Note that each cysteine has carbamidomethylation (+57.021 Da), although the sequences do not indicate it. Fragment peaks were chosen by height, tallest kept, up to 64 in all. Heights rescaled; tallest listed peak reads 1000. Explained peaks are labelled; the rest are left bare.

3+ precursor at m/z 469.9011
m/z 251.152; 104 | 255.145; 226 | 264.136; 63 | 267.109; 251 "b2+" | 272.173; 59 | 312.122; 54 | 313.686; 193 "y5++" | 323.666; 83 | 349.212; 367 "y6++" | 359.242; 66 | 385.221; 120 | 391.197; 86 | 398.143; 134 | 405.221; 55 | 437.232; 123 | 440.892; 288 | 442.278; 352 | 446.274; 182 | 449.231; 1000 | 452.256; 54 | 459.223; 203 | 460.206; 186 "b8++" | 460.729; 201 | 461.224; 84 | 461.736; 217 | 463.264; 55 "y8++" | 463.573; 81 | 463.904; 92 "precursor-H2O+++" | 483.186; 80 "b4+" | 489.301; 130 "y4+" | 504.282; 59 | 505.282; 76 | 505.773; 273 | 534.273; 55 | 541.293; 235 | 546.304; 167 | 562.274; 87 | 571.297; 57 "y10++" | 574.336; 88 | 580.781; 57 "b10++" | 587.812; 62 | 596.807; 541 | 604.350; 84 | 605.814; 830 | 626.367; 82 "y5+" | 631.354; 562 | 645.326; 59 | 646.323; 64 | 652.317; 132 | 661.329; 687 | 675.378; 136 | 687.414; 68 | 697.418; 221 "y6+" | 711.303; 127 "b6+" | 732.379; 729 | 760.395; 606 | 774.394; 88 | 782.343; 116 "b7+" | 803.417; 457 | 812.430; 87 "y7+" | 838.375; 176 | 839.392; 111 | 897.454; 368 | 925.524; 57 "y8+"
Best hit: HESELDAHLQTK
How sure: 0.65
Alternatives: nothing close
Neutral mass: 1406.681 Da

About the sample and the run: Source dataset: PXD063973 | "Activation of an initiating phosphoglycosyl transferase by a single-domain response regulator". The sample comes from Myxococcus xanthus DK 1622. Proteolysis was carried out with trypsin. Acquisition: HCD on Orbitrap Exploris 480.